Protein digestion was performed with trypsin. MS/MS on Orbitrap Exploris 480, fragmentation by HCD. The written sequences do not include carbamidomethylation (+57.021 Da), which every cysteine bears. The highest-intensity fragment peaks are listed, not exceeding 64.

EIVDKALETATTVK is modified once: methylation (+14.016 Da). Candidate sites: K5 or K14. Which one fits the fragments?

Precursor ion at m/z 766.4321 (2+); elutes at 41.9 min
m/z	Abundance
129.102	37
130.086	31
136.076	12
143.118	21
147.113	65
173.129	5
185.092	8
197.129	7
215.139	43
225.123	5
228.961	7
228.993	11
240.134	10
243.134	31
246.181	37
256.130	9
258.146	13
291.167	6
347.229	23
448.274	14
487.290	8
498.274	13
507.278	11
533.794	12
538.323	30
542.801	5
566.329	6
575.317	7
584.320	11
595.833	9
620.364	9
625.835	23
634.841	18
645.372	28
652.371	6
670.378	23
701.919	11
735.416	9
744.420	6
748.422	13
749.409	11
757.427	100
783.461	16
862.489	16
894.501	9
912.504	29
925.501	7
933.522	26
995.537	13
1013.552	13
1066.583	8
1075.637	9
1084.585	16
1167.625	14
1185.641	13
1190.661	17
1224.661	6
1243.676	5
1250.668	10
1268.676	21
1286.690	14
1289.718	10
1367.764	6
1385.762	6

On the basis of y1 at 147.113, y2 at 246.181 and b8 at 912.504, the site that fits is K5, not K14. The site turns out to be K5: EIVDK[Methyl]ALETATTVK.

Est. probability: 0.90
Fragment assignments:
| m/z | ion |
|---|---|
| 129.102 | y1-H2O |
| 130.086 | y1-NH3 |
| 147.113 | y1 |
| 215.139 | a2 |
| 225.123 | b2-H2O |
| 243.134 | b2 |
| 246.181 | y2 |
| 258.146 | int. DK[Methyl] |
| 347.229 | y3 |
| 448.274 | y4 |
| 498.274 | b9-H2O²⁺ |
| 507.278 | b9²⁺ |
| 533.794 | b10-H2O²⁺ |
| 538.323 | y10²⁺ |
| 542.801 | b10²⁺ |
| 584.320 | b11-H2O²⁺ |
| 595.833 | y11²⁺ |
| 620.364 | y6 |
| 634.841 | b12-H2O²⁺ |
| 645.372 | y12²⁺ |
| 652.371 | b6-H2O |
| 670.378 | b6 |
| 701.919 | y13²⁺ |
| 749.409 | y7 |
| 757.427 | precursor-H2O²⁺ |
| 783.461 | b7 |
| 862.489 | y8 |
| 894.501 | b8-H2O |
| 912.504 | b8 |
| 933.522 | y9 |
| 995.537 | b9-H2O |
| 1013.552 | b9 |
| 1066.583 | b10-H2O |
| 1075.637 | y10 |
| 1084.585 | b10 |
| 1167.625 | b11-H2O |
| 1185.641 | b11 |
| 1190.661 | y11 |
| 1268.676 | b12-H2O |
| 1286.690 | b12 |
| 1289.718 | y12 |
| 1367.764 | b13-H2O |
| 1385.762 | b13 |